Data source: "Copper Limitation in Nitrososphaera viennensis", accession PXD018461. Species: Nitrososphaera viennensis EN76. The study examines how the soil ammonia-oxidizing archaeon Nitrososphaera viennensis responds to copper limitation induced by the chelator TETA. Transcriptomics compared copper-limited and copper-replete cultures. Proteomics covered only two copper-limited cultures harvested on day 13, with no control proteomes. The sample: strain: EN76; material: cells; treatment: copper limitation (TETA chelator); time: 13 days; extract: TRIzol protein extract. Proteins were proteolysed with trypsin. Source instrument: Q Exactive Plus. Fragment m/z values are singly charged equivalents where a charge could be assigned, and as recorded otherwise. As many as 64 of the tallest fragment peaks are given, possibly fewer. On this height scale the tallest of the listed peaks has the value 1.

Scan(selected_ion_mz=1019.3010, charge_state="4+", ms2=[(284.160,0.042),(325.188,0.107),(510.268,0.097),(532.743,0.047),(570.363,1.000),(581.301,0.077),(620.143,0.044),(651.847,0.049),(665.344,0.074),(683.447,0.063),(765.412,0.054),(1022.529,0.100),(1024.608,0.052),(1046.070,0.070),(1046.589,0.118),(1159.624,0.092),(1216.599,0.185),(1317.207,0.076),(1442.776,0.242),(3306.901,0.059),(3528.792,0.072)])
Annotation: 570.363 = y6; 683.447 = y7 +I; 1046.070 = y19 2+; 1159.624 = y21 2+ +NI; 510.268 = b5; 581.301 = b6 +A; 765.412 = b8 +IA; 1022.529 = b10 +EQ; 1216.599 = b12 +HG; 665.344 = b13 2+ +I; 1442.776 = b14 +L; 284.160 = b3-H2O; 325.188 = internal PAGV
Leading candidate: TSIAHAIAEQHGILWQNIYSGIFRDLDEVLIPAGVVK - good, 90%
Calculated monoisotopic mass: 4073.1738 Da; Intensity explained: 81%; Backbone bonds with an ion: 11 of 36; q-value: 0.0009; Taxon: Nitrososphaera viennensis; Precursor neutral mass: 4073.175 Da; Residues the ladder does not order: T1-H5, I7-A8, E9-Q10, H11-G12, W15-Q16, N17-I18, Y19-L30, P32-K37